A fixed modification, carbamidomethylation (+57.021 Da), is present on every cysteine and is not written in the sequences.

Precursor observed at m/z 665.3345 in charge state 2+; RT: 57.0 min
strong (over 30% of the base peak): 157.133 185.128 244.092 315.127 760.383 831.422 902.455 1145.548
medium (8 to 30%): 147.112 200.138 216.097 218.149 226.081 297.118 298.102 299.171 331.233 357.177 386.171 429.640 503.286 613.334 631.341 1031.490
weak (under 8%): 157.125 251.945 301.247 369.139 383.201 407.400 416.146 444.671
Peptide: ALNEAAEQGDLAK - very high, 99%
Calculated mass: 1328.6572 Da
Cleavages seen: 10 of 12
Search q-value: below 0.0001
Protein match: Uncharacterized protein (B9G79_02185, A0A1Z3N4Q0)
Taxon: Bdellovibrio bacteriovorus
Stretches of unproven order: A1-L2, G9-D10
Interpreted peaks: 147.112 y1 | 157.133 a2 | 185.128 b2 | 200.138 y2-18 | 216.097 int NE-28 | 218.149 y2 | 226.081 int NE-18 | 244.092 int NE | 297.118 int NEA-18 | 299.171 b3 | 315.127 int NEA | 331.233 y3 | 357.177 int LNE | 503.286 y5 | 613.334 y6-18 | 631.341 y6 | 760.383 y7 | 831.422 y8 | 902.455 y9 | 1031.490 y10 | 1145.548 y11

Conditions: The sample: organism: Bdellovibrio bacteriovorus; material: cells; extract: whole cell extract; method: Q Exactive, HCD, 120 min gradient. Proteolysis: trypsin. The data were collected using HCD fragmentation.